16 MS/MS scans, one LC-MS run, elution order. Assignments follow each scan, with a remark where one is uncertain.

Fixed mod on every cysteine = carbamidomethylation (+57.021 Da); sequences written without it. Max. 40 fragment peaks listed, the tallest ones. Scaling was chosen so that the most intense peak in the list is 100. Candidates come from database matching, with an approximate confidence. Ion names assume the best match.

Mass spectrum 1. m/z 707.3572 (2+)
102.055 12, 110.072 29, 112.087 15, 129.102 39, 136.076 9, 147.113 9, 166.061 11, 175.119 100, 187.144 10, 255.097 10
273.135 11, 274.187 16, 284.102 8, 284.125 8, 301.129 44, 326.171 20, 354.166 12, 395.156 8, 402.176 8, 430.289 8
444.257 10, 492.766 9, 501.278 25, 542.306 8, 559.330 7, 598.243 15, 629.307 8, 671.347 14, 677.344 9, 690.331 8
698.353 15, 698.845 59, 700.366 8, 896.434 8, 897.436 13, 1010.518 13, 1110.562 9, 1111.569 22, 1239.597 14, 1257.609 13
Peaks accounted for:
imm(E)	102.055
imm(R-NH3)	112.087
y1	175.119
b3	284.125
b4-H2O	395.156
y3	430.289
y7^2	444.257
y8-NH3^2	492.766
y8^2	501.278
y4-NH3	542.306
y4	559.330
b6	598.243
y5-NH3	671.347
p-H2O^2	698.353
p-NH3^2	698.845
b11	1239.597
Peptide: (-17.03)-QATENAKEEVRR (prob. 0.99)
Looks chimeric with: YHTINGHNAEVR, charge 2, m/z 705.85; its peaks: y2 274.187, b2 301.129, b3 402.176, b5 629.307, y8 896.434, y10 1110.562

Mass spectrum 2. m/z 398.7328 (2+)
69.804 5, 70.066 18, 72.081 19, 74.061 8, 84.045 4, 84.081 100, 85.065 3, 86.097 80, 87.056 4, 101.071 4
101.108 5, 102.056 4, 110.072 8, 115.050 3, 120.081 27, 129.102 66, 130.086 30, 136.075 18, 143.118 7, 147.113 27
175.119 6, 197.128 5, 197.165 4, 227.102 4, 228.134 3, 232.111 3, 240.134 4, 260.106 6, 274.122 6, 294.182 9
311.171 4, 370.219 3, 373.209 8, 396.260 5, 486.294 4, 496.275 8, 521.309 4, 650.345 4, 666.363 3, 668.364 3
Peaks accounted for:
imm(K-NH3)	84.081
imm(L/I)	86.097
a1	101.108
imm(F)	120.081
y1-H2O	129.102
y1-NH3	130.086
y1	147.113
b6	650.345
y6	668.364
Peptide: KLSFSSK (prob. 0.35)

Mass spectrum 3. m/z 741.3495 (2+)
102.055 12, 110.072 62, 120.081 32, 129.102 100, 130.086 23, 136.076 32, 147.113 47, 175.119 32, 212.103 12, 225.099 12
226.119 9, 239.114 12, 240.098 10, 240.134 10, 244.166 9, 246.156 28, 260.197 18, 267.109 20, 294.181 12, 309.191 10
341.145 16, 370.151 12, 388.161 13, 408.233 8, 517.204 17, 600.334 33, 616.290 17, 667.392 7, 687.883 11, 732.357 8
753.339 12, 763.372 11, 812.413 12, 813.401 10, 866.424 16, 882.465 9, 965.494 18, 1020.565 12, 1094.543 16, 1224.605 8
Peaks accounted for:
imm(E)	102.055
imm(H)	110.072
imm(F)	120.081
y1-H2O	129.102
y1-NH3	130.086
imm(Y)	136.076
y1	147.113
SH internal	225.099
HE-CO internal	239.114
HE internal	267.109
y2	294.181
b3-H2O	370.151
b3	388.161
b4	517.204
y6	753.339
y7	866.424
y8	965.494
y9	1094.543
Peptide: YSHEVLSEENFK (prob. 0.99)

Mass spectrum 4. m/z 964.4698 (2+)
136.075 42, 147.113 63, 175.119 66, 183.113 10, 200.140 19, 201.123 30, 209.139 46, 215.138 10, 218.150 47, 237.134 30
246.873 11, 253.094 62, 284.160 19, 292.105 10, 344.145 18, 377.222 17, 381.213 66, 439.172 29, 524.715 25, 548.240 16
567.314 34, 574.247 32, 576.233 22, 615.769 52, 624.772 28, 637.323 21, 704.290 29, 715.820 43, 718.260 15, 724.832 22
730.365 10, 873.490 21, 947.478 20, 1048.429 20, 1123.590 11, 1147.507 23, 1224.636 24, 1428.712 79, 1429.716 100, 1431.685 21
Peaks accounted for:
imm(Y)	136.075
y1	147.113
y2-H2O	200.140
y2-NH3	201.123
TI internal	215.138
y2	218.150
b2	253.094
y3	381.213
b3	439.172
b9^2	524.715
a4	548.240
y5	567.314
b10^2	574.247
b4	576.233
b11-H2O^2	615.769
b11^2	624.772
b5	704.290
b13-H2O^2	715.820
b13^2	724.832
b9	1048.429
y11	1123.590
y12	1224.636
Peptide: HDWHQTGGEVTISVYAK (prob. 0.99)

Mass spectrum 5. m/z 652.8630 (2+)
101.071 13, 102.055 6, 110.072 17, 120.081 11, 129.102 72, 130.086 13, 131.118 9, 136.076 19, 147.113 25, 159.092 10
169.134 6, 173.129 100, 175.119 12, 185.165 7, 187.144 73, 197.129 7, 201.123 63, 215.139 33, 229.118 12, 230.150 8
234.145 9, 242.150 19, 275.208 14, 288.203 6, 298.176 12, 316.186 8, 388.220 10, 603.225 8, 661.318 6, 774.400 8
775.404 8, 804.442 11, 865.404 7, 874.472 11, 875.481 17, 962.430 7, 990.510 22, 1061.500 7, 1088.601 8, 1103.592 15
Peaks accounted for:
imm(E)	102.055
y1-H2O	129.102
y1-NH3	130.086
y1	147.113
a2	173.129
b2	201.123
y2	275.208
y7	804.442
y8	875.481
y9	990.510
y10	1103.592
Peptide: SLLDASEEAIKK with an M+1 precursor (prob. 0.90)

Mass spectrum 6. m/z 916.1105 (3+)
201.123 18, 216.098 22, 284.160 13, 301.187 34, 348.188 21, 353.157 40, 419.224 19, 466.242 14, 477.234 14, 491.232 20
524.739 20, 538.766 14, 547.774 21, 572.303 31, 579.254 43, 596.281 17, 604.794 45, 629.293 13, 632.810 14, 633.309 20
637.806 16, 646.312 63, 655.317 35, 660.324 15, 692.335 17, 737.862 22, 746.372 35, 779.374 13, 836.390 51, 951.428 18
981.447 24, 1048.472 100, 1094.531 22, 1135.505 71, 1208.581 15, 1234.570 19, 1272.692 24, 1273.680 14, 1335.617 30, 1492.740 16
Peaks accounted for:
y4	348.188
b10-H2O^2	538.766
b10^2	547.774
b11-NH3^2	596.281
b11^2	604.794
b12-H2O^2	646.312
b12^2	655.317
b10	1094.531
b11	1208.581
b23-H2O^2	1234.570
Peptide: EYSARVSVTTNTTDSVSDEEKVSGGK (prob. 0.60)

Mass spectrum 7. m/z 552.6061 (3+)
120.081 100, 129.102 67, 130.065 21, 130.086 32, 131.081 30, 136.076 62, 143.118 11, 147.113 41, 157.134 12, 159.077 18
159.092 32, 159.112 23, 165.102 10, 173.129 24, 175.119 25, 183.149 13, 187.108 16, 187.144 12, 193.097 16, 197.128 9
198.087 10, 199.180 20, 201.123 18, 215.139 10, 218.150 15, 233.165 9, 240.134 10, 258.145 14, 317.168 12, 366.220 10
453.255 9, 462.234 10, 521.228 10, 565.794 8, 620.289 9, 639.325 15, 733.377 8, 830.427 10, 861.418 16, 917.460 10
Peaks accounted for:
imm(F)	120.081
y1-H2O	129.102
y1-NH3	130.086
a2	131.081
imm(Y)	136.076
y1	147.113
b2	159.077
imm(W)	159.092
b3-H2O	198.087
y2-H2O	258.145
y3	462.234
y8^2	565.794
y9^2	639.325
Peptide: ASGYFTRPWQWEK (prob. 0.90)

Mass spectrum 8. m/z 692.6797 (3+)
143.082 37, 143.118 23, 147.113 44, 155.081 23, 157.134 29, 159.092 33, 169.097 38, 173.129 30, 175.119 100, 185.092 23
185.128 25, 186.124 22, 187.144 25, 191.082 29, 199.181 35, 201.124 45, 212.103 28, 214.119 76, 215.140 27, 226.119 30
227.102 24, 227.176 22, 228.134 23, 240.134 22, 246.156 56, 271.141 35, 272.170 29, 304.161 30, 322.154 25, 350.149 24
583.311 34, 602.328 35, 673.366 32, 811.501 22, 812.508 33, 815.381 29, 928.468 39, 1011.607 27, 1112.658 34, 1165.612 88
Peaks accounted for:
b2	143.082
y1	175.119
a3	186.124
GGP internal	212.103
b3	214.119
PGA internal	226.119
LGG internal	228.134
y2	272.170
y11^2	583.311
y11	1165.612
Peptide: AAALGGPEDEPGAAEAHFLPR (prob. 0.90)

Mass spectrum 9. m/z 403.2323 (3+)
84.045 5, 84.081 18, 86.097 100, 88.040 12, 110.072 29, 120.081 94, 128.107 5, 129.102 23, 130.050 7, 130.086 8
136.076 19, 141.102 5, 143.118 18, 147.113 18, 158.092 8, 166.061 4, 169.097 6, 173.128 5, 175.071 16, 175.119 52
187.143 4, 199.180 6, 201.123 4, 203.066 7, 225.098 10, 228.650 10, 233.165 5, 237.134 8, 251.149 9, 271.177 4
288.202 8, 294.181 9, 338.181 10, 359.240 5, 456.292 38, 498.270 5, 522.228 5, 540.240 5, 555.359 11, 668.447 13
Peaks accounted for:
imm(L/I)	86.097
a1	88.040
imm(H)	110.072
PA-CO internal	141.102
y1-NH3	158.092
PA internal	169.097
SL-CO internal	173.128
a2	175.071
y1	175.119
SL internal	201.123
b2	203.066
SH internal	225.098
y4^2	228.650
HL internal	251.149
y2-NH3	271.177
y2	288.202
LSH internal	338.181
y3	359.240
y4	456.292
b5-H2O	522.228
b5	540.240
y5	555.359
y6	668.447
Peptide: DSLSHLVPALR (prob. 0.99)

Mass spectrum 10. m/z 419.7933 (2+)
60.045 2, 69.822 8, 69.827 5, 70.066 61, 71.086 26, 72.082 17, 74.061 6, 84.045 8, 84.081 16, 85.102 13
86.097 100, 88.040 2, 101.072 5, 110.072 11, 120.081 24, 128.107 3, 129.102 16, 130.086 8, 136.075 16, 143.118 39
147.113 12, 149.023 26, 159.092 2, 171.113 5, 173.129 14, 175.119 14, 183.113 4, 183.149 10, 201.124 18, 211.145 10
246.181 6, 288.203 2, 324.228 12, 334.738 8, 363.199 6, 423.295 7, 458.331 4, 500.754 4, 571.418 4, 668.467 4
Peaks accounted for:
imm(P)	70.066
imm(V)	72.082
imm(K-NH3)	84.081
imm(L/I)	86.097
y1-H2O	129.102
y1-NH3	130.086
a2	143.118
y1	147.113
b2	171.113
IP-CO internal	183.149
IP internal	211.145
y2	246.181
IPL internal	324.228
y6^2	334.738
PLLV internal	423.295
y4	458.331
y5	571.418
y6	668.467
Peptide: GIPLLVVK (prob. 0.99)

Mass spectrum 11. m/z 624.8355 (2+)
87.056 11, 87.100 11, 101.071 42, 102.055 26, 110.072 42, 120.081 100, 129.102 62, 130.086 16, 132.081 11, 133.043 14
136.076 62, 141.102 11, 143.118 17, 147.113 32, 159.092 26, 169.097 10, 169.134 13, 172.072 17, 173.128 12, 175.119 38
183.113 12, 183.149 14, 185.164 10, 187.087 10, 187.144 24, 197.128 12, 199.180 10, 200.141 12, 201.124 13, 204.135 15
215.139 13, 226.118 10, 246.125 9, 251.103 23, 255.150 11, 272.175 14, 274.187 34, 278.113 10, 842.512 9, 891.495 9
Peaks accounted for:
imm(Q)	101.071
imm(Y)	136.076
y1	175.119
a2	251.103
y2	274.187
y7	842.512
Peptide: DYQQVLLDVR (prob. 0.65)

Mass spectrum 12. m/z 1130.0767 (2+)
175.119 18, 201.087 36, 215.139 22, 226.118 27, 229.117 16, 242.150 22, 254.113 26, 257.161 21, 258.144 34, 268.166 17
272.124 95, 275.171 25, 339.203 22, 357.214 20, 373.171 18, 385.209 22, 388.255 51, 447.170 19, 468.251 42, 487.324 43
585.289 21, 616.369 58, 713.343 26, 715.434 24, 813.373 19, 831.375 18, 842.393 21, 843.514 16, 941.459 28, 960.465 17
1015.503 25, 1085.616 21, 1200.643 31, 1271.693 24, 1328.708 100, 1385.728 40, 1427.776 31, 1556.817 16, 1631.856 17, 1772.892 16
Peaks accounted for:
b2	201.087
LT internal	215.139
EV internal	229.117
LQ internal	242.150
b3-H2O	254.113
y2-H2O	257.161
y2-NH3	258.144
b3	272.124
y2	275.171
a4	357.214
b4	385.209
y3	388.255
TSEE internal	447.170
b5-H2O	468.251
y4	487.324
y5	616.369
y6	715.434
b8	831.375
y9	1085.616
y10	1200.643
y11	1271.693
y12	1328.708
y13	1427.776
y14	1556.817
y16	1772.892
Peptide: EAALTSEEVGADLEQVEVLQK with an M+1 precursor (prob. 0.90)

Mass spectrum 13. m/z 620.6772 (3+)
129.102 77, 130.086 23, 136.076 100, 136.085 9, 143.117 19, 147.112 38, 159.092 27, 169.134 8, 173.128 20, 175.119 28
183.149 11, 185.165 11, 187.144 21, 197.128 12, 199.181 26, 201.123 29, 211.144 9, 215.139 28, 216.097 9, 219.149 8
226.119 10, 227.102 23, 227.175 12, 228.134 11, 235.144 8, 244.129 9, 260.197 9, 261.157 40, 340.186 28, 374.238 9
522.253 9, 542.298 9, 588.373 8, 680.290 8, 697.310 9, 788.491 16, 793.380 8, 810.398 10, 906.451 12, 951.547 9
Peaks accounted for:
y1-H2O	129.102
y1-NH3	130.086
imm(Y)	136.076
y1	147.112
y2-NH3	244.129
y2	261.157
PEL internal	340.186
y3	374.238
y5	588.373
b7-NH3	680.290
b7	697.310
y7	788.491
b8-NH3	793.380
b8	810.398
y8	951.547
Peptide: NGADPELLVYTVTLINK (prob. 0.99)

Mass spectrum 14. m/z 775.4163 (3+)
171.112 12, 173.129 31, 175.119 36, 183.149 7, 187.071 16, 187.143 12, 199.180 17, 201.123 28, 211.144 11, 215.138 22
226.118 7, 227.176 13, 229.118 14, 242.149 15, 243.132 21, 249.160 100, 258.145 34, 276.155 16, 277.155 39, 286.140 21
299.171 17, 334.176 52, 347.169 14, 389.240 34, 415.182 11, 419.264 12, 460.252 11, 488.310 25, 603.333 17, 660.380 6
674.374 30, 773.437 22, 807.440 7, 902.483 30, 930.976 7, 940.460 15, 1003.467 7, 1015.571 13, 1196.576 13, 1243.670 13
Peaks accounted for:
GI internal	171.112
AD internal	187.071
LL-CO internal	199.180
DL-CO internal	201.123
LE-CO internal	215.138
LL internal	227.176
DL internal	229.118
IQ internal	242.149
LE internal	243.132
a2	249.160
y2-H2O	258.145
y2	276.155
b2	277.155
VAD internal	286.140
GIQ internal	299.171
b3	334.176
QAF internal	347.169
y3	389.240
EVAD internal	415.182
y4	488.310
y5	603.333
y6	674.374
y7	773.437
y8	902.483
y16-NH3^2	930.976
y9	1015.571
b10	1196.576
y11	1243.670
Peptide: LYGIQAFCKDLLEVADVLEK (prob. 0.99)

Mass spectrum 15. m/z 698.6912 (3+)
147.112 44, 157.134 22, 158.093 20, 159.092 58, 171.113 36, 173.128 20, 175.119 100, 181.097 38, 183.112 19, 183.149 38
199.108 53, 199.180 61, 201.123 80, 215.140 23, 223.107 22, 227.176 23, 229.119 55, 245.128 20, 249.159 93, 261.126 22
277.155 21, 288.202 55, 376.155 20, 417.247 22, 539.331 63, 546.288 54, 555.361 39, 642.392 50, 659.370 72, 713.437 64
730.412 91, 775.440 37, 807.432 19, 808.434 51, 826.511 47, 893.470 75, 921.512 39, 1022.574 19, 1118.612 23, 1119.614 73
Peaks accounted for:
a3	158.093
y1	175.119
y2	288.202
M(+15.99)LD internal	376.155
y3	417.247
y4	546.288
y5	659.370
y6	730.412
y7	893.470
Peptide: GAGGEDLIM(+15.99)LDIYAIEELR (prob. 0.90)

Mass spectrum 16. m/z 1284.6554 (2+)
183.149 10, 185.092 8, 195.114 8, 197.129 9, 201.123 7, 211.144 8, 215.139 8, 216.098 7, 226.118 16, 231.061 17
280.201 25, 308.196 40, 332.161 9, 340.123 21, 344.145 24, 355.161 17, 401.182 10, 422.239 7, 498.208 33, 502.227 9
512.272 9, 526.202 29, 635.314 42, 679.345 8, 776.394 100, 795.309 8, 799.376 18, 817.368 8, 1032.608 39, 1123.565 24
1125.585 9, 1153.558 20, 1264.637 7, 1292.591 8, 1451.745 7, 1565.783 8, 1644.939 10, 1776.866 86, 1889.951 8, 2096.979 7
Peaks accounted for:
b3	332.161
b4-H2O	401.182
y5	635.314
b6	679.345
y14	1776.866
y15	1889.951
Peptide: FPSSFLLPDNWQLQFIPSEFR (prob. 0.60)

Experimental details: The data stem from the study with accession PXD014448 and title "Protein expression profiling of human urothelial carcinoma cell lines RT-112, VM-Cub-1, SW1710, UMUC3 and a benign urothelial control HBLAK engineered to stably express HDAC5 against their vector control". The sample comes from Homo sapiens. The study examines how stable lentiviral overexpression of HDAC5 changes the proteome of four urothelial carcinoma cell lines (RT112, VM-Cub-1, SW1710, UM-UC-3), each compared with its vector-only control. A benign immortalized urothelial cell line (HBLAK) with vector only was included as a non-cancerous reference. Sample details: strain: UM-UC-3; material: cultured cells; genotype: empty vector control; health: urothelial carcinoma; medium: DMEM GlutaMAX with 10% fetal calf serum. For digestion, trypsin was used. Mass spectrometer Q Exactive, fragmentation HCD.